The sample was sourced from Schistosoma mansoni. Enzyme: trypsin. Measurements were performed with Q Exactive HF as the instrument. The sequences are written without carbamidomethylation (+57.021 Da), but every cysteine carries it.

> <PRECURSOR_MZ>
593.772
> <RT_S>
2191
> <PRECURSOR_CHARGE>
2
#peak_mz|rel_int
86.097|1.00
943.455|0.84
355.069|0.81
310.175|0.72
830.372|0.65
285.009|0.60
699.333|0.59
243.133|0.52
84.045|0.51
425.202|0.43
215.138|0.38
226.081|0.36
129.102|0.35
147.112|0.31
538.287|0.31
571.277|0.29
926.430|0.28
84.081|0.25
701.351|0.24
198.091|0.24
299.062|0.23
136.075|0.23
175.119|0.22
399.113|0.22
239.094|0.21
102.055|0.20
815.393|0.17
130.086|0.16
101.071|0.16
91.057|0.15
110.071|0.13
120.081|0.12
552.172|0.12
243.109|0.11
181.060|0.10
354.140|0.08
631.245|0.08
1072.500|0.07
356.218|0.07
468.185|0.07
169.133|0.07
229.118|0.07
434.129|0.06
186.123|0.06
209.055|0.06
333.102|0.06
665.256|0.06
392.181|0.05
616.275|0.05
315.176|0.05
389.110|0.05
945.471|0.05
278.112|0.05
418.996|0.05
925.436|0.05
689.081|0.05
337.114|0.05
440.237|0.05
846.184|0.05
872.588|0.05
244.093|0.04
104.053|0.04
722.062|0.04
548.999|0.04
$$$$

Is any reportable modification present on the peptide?
Modifications to report: none.

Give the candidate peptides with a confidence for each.
ENQNYLDYK 0.99

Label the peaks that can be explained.
84.05,E-H2O immonium
84.08,K-NH3 immonium
86.10,L/I immonium
101.07,Q immonium
102.06,a1
129.10,y1-H2O
130.09,y1-NH3
136.08,Y immonium
147.11,y1
226.08,b2-H2O
229.12,LD internal
243.11,NQ internal
244.09,b2
278.11,NY internal
310.18,y2
354.14,b3-H2O
392.18,YLD internal
425.20,y3
468.19,b4-H2O
538.29,y4
631.25,b5-H2O
701.35,y5
815.39,y6
925.44,y7-H2O
926.43,y7-NH3
943.46,y7
Another precursor seems to contribute: IELMQMQHR [z=2] - y1 175.12, b2 243.13, b3 356.22, y3 440.24, y4 571.28, y5 699.33, y6 830.37, y8 1072.50